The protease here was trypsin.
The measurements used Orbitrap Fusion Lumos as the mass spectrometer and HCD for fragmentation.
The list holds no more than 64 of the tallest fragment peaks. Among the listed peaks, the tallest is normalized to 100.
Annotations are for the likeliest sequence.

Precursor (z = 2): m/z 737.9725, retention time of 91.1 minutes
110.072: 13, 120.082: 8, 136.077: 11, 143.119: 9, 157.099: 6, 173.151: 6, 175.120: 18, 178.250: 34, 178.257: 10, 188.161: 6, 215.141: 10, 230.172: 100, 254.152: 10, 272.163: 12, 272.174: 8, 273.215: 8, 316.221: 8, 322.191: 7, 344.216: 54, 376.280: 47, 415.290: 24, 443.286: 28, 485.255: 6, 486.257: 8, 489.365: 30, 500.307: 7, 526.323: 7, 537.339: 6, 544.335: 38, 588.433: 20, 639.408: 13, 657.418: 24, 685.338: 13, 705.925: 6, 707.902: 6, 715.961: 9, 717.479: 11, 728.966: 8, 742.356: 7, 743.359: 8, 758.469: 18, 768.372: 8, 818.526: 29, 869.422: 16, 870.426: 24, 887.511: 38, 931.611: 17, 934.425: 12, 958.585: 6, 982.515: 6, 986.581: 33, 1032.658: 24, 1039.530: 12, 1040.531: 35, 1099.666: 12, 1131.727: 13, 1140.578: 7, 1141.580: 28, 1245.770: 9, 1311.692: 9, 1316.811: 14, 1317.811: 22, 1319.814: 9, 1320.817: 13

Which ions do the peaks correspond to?
y1 +K(tmt) at 376.280, y2 +I at 489.365, y3 +V at 588.433, y4 +E at 717.479, y5 +T at 818.526, y6 +I at 931.611, y7 +T at 1032.658, y8 +V at 1131.727, b1 +(tmt)-N at 344.216, b2 +V at 443.286, b3 +T at 544.335, b4 +I at 657.418, b5 +T at 758.469, b6 +E at 887.511, b7 +V at 986.581, b8 +I at 1099.666, b3-H2O at 526.323, b4-H2O at 639.408, a1 at 316.221, a2 at 415.290, a7 at 958.585, prec-H2O²⁺ at 728.966, internal TI at 215.141, intact tag at 230.172

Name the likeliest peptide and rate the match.
(tmt)-NVTITEVIK(tmt) 0.99